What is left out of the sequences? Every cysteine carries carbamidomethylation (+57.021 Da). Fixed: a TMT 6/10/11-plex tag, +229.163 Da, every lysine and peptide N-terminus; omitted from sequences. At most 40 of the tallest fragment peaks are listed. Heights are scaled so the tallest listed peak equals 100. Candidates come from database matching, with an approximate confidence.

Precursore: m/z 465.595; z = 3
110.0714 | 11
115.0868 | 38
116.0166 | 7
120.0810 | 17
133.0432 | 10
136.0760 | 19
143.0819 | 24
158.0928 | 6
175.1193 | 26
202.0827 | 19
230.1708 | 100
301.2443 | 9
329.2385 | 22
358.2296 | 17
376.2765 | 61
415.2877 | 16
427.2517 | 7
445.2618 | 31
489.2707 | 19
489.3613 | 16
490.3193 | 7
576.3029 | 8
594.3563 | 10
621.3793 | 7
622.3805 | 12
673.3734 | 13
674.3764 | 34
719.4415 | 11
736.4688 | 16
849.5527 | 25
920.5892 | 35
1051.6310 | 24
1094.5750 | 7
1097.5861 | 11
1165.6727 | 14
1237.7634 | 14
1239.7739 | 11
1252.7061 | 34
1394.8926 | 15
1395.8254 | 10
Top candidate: VCSTNDLK
Estimated probability: 0.99
Mods: only the fixed ones | Theoretical neutral mass: 1393.7641 Da | Share of listed intensity explained: 31% | Bond coverage: 5 of 7 | Observed mass: 1393.763 Da | Order not fixed by the main ion series: T4-D6
Assignments: 376.2765 -> y(1); 489.3613 -> y(2); 329.2385 -> b(1); 489.2707 -> b(2); 576.3029 -> b(3); 301.2443 -> a(1); 133.0432 -> immonium C(cam); 230.1708 -> cleaved tag

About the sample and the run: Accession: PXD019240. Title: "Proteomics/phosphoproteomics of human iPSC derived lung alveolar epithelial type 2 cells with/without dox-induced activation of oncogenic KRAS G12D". Sample from Homo sapiens. Conditions of this sample: strain: iPSC line with NKX2-1 GFP and SFTPC tdTomato reporters; material: iPSC-derived alveolar epithelial type 2 cells; genotype: doxycycline-inducible KRAS G12D in AAVS1; extract: whole proteome; tmt mix: doxycycline vs vehicle. The protease here was trypsin. MS/MS acquired on Q Exactive HF-X. Fragments with a clear isotope pattern were recalculated as singly charged ions.